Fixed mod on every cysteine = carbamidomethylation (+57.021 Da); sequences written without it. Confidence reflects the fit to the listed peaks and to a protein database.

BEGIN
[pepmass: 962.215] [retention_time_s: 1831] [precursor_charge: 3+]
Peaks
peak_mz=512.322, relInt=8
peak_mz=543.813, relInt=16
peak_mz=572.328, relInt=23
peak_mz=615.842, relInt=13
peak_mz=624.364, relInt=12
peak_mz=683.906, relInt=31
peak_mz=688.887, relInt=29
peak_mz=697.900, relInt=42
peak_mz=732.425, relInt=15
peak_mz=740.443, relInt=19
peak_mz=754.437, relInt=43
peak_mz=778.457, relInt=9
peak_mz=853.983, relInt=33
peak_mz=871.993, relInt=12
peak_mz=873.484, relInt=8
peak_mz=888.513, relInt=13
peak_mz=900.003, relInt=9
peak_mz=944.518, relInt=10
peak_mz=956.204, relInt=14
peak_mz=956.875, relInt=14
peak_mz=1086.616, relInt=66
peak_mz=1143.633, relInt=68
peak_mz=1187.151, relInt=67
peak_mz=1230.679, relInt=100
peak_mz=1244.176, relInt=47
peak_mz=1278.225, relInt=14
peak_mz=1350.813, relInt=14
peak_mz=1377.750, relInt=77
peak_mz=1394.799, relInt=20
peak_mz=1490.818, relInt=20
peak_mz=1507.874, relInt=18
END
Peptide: VGLKNPNRPIASFIFSGPTGVGKSELAK
ID confidence: 90%
PTMs: none | Elemental formula: C131H214N36O37 | Theoretical neutral mass: 2883.5971 Da | Cleavages seen: 10 of 27 | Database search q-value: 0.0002 | Neutral mass: 2883.623 Da | Order not shown by the fragments: V1-K4, P6-S12, P18-T19, G20-V21, G22-K28
Annotated peaks:
512.32,b5
543.81,y11(2+)
572.33,y12(2+)
615.84,y13(2+)
624.36,b12(2+)
688.89,b13-18(2+)
697.90,b13(2+)
732.43,y7
754.44,b14(2+)
888.51,y9
900.00,b17(2+)
956.20,prec-18(3+)
1086.62,y11
1143.63,y12
1187.15,y23(2+)
1230.68,y13
1244.18,y24(2+)
1377.75,y14
1394.80,b13
1490.82,y15
1507.87,b14

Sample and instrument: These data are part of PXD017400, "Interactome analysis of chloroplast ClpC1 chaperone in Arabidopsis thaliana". The sample comes from Arabidopsis thaliana. Sample conditions: material: rosette leaf, StrepTactin affinity eluate. Peptides were produced with trypsin as the protease. For these measurements the instrument was Q Exactive.